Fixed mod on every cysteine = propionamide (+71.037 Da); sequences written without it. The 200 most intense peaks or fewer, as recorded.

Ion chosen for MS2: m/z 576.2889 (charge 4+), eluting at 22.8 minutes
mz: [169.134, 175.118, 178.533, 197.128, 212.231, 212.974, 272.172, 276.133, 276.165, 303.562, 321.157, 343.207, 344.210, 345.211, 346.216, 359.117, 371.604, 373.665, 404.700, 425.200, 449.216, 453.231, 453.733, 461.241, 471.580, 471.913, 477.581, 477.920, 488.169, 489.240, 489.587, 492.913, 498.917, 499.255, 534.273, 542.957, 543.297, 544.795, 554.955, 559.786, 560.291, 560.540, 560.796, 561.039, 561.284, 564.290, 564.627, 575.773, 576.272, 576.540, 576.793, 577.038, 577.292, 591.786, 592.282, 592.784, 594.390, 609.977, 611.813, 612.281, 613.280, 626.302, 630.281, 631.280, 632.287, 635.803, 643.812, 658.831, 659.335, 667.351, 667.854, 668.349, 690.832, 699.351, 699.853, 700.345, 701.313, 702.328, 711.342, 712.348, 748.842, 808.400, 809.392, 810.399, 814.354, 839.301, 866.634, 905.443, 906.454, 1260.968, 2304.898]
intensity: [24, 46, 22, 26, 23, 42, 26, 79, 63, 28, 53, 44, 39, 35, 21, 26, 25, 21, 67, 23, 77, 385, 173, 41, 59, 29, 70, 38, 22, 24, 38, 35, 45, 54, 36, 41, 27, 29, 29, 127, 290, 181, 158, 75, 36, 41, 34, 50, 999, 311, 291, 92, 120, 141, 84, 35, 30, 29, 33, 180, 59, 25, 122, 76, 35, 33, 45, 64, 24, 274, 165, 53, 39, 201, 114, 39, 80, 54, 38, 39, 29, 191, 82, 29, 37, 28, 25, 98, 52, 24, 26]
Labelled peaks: [(453.231, "y8++"), (560.291, "precursor-CH4SO++++"), (699.351, "b6"), (808.400, "y7"), (560.540, "precursor-CH4SO++++ 13C"), (612.281, "y5"), (453.733, "y8++ 13C"), (560.796, "precursor-CH4SO++++ 13C2"), (591.786, "b10++"), (905.443, "y8"), (592.282, "b10++ 13C"), (449.216, "y4"), (404.700, "y7++"), (613.280, "y5 13C"), (499.255, "b13+++ 13C"), (321.157, "y2"), (906.454, "y8 13C"), (175.118, "b3-H2O++"), (498.917, "b13+++"), (564.290, "b15+++"), (690.832, "b12-NH3++"), (711.342, "y6"), (534.273, "b9++"), (592.784, "b10++ 13C2"), (564.627, "b15+++ 13C"), (626.302, "b11-H2O++")]
Proposed peptides:
  RPLGQM[+15.9949]RPDDSKPPVYGACK (prob. 0.90)
Molecular formula: C98H160N30O30S2
Calculated mass: 2301.1358 Da
Explained intensity: 37%
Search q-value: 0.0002

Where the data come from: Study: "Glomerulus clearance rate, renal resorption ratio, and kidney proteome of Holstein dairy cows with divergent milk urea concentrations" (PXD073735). This one is from Bos taurus. Experimental condition: strain: German Holstein; material: kidney cortex and medulla; medium: total mixed ration, 15% crude protein. Proteins were proteolysed with trypsin. Measurements were performed with Q Exactive HF as the instrument.